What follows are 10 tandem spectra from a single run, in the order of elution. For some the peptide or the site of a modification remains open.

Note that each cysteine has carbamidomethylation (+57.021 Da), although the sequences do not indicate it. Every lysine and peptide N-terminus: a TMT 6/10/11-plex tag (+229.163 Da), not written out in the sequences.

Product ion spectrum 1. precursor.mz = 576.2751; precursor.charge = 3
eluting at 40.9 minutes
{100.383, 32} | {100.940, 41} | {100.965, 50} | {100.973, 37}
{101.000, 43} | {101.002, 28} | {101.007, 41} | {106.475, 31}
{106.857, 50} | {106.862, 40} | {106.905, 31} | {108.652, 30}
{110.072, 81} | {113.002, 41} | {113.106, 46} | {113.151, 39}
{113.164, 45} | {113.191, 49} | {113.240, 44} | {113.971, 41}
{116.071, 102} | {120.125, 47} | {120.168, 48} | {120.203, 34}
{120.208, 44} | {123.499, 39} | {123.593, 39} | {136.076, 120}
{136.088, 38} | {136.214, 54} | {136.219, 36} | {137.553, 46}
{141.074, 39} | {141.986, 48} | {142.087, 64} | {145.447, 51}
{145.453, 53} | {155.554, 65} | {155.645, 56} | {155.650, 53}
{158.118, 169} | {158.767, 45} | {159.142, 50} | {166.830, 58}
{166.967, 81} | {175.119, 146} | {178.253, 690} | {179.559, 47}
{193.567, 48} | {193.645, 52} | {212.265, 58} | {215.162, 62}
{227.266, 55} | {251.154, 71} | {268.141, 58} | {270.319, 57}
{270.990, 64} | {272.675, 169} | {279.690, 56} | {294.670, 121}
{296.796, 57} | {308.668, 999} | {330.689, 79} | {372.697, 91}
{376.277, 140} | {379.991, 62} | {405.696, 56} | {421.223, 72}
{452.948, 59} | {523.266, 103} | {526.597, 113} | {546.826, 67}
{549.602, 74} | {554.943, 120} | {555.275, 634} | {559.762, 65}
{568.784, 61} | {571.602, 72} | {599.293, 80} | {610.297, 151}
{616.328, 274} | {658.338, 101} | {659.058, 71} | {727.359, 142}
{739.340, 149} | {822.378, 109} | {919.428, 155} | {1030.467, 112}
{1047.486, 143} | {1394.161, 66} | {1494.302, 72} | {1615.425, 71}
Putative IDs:
* RDDQPM(ox)ESGYQR, 0.95
Modified residues: oxidation on M6
Monoisotopic mass: 1725.7943 Da
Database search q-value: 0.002
Protein's organism: Desulfitobacterium hafniense
Fragment matches:
* 136.076 = immonium Y
* 175.119 = y1
* 251.154 = b2^2
* 308.668 = b3^2
* 372.697 = b4^2
* 421.223 = b5^2
* 523.266 = y4
* 554.943 = prec-64^3
* 610.297 = y5
* 616.328 = b3
* 727.359 = b4-17
* 739.340 = y6
* 822.378 = y7-64
* 919.428 = y8-64
* 1047.486 = y9-64

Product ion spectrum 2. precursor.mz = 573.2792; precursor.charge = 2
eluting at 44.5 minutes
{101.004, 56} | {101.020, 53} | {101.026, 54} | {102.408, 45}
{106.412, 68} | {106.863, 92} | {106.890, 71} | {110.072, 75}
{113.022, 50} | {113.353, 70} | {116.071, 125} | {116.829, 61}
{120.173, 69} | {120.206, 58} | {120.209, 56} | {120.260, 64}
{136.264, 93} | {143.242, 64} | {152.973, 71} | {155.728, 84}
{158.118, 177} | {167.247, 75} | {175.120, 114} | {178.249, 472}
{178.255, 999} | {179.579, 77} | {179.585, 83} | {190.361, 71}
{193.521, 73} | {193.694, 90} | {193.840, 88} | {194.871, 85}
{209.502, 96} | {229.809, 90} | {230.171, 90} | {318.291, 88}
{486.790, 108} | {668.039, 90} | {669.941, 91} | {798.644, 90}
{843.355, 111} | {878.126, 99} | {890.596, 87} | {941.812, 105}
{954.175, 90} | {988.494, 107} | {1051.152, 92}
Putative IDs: not identified

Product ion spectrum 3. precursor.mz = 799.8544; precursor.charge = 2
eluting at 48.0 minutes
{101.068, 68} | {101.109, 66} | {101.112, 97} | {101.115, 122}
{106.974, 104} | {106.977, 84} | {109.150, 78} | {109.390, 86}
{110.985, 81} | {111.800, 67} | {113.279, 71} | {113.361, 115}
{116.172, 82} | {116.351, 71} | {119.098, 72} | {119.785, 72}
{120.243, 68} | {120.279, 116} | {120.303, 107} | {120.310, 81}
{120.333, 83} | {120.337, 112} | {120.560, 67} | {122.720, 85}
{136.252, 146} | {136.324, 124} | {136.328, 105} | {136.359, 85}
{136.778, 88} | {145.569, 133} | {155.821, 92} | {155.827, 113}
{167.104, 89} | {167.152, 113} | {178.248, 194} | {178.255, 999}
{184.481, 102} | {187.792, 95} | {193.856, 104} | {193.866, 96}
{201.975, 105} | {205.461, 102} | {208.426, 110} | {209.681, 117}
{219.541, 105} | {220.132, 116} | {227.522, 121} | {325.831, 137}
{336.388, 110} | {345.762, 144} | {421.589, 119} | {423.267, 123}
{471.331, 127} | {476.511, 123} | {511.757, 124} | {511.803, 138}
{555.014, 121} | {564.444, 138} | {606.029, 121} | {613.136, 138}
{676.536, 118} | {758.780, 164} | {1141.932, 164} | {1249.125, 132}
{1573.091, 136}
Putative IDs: unassigned

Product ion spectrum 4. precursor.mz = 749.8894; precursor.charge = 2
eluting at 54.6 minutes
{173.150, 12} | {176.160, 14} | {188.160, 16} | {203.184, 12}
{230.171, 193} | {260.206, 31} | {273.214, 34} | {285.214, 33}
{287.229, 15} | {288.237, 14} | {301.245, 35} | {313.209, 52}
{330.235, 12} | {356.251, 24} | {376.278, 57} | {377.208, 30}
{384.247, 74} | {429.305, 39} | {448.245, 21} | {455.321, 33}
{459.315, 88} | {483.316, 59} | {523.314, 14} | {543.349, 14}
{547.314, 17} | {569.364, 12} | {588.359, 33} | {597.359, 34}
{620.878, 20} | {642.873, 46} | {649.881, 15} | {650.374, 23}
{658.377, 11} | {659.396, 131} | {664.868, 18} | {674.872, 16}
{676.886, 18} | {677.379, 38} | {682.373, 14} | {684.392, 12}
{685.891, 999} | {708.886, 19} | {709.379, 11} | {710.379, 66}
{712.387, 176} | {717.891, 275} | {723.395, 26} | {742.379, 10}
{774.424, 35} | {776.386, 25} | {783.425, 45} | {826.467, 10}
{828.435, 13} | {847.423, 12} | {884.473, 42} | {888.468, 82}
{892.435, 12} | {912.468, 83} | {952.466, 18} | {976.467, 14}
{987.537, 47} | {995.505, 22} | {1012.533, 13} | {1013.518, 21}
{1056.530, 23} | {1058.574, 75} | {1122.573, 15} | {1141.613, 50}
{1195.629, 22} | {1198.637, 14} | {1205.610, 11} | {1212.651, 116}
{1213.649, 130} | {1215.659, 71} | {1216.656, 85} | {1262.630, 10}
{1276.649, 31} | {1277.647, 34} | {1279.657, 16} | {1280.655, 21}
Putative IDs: unidentified

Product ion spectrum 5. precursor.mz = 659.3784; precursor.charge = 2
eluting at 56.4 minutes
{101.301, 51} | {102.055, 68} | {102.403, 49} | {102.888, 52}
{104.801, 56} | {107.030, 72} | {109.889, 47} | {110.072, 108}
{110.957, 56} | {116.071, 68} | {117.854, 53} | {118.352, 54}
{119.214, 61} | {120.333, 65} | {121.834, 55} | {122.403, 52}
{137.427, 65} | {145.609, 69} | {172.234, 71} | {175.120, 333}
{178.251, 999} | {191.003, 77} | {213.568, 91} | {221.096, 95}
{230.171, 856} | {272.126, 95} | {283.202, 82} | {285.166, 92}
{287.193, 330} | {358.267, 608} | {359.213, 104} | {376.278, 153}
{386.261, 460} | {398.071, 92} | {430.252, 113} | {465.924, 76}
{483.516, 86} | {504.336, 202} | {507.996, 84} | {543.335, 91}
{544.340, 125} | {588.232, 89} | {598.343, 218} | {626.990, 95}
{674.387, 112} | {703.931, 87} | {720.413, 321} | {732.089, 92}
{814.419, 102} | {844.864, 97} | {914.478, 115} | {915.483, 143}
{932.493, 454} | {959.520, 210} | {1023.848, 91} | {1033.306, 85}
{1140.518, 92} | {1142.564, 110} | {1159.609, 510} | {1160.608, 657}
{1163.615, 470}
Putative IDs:
* GVPDSEQK, 0.75
Fragment matches:
* 102.055 = immonium E
* 230.171 = intact tag
* 287.193 = b1
* 358.267 = a2
* 376.278 = y1
* 386.261 = b2
* 504.336 = y2
* 598.343 = b4
* 720.413 = y4
* 814.419 = b6
* 914.478 = y6-18
* 932.493 = y6

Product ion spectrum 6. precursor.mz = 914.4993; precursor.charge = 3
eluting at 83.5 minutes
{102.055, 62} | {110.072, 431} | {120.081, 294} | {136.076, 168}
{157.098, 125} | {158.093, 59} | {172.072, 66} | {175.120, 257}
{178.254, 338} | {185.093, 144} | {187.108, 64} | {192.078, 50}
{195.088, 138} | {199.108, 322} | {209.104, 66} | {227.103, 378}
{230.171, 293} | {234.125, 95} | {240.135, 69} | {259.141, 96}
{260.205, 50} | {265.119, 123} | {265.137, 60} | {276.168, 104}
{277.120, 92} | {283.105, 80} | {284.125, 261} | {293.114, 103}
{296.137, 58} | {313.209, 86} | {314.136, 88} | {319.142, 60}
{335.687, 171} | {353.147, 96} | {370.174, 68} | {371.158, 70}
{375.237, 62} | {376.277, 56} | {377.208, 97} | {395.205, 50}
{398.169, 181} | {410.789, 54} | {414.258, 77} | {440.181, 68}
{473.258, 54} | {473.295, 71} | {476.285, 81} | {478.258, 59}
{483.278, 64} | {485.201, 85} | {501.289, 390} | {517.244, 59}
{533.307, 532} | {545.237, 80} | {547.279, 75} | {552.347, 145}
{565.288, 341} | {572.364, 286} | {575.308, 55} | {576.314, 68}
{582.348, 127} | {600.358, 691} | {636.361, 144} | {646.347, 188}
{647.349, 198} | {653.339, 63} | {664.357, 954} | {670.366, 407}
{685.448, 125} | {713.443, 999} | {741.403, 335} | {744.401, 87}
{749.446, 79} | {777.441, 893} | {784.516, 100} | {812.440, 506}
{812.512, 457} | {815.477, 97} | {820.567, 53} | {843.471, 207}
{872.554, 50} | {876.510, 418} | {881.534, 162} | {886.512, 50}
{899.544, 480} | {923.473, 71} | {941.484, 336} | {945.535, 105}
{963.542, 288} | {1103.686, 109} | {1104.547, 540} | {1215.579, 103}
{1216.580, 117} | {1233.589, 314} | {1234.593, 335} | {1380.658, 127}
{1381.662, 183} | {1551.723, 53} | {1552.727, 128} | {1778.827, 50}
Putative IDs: no reliable match

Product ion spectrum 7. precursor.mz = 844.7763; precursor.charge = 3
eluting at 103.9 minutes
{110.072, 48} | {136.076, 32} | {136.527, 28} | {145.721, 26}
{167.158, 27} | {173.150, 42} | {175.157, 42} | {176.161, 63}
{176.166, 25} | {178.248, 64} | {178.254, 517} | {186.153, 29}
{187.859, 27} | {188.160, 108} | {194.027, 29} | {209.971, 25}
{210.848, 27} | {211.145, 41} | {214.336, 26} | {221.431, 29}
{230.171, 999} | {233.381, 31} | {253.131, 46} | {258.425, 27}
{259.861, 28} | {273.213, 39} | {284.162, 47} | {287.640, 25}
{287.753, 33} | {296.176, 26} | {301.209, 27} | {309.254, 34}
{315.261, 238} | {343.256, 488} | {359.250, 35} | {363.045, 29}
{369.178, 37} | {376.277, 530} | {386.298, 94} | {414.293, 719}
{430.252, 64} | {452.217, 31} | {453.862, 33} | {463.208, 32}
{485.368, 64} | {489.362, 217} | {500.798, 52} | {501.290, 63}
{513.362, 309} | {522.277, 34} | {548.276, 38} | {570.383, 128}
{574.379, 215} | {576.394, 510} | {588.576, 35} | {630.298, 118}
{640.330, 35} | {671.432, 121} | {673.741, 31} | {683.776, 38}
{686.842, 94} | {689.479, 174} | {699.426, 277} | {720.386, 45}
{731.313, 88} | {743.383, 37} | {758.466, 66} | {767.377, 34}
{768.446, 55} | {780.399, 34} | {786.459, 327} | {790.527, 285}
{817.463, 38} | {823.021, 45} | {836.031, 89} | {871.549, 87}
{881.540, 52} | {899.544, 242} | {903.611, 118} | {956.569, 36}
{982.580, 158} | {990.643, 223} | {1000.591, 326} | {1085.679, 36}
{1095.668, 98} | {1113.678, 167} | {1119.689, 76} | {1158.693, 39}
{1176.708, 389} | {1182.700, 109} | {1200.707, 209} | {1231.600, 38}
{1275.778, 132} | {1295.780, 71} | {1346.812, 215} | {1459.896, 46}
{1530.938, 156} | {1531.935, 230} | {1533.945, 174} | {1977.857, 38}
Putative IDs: not identified

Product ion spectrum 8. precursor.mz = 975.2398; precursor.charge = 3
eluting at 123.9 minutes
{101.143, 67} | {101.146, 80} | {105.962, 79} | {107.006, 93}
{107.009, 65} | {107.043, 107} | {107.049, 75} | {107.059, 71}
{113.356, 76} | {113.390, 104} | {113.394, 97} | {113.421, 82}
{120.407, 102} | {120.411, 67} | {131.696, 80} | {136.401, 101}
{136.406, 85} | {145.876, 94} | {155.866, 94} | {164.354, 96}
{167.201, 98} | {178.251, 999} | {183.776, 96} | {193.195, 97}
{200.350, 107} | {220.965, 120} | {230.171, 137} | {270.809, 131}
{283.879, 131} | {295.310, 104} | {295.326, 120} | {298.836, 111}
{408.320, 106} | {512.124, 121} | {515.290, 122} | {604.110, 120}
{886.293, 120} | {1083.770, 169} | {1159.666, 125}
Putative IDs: unassigned

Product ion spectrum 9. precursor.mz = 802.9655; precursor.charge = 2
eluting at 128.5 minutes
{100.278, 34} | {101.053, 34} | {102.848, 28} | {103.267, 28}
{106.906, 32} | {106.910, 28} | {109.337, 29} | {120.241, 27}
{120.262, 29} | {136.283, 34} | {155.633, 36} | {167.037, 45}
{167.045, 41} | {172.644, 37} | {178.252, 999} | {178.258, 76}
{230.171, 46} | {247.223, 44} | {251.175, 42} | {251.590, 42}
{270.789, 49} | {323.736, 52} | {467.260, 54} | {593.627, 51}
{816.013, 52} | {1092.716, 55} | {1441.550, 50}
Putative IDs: no peptide assigned

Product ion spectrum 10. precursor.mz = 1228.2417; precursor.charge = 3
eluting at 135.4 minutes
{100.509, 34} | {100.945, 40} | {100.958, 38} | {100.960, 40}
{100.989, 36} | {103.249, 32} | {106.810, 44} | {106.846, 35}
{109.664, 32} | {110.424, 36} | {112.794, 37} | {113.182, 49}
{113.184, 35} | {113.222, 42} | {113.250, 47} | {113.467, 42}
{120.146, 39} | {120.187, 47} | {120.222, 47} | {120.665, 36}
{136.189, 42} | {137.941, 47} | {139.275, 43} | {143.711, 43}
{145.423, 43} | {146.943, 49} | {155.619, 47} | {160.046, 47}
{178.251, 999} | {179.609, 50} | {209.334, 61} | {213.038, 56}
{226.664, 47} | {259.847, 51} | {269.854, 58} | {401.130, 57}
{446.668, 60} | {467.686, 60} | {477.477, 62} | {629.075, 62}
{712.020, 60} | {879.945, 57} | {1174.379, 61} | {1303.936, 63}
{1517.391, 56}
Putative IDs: unidentified

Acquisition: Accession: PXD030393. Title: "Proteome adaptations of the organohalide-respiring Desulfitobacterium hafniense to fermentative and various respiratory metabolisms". The sample comes from Desulfitobacterium hafniense DCB-2. Sample details: strain: DCB-2; material: cells; extract: OFF-Gel peptide fraction; fraction: 02. Proteolysis was carried out with trypsin. The peptide ions were fragmented by HCD; the mass spectrometer was Orbitrap Fusion Lumos.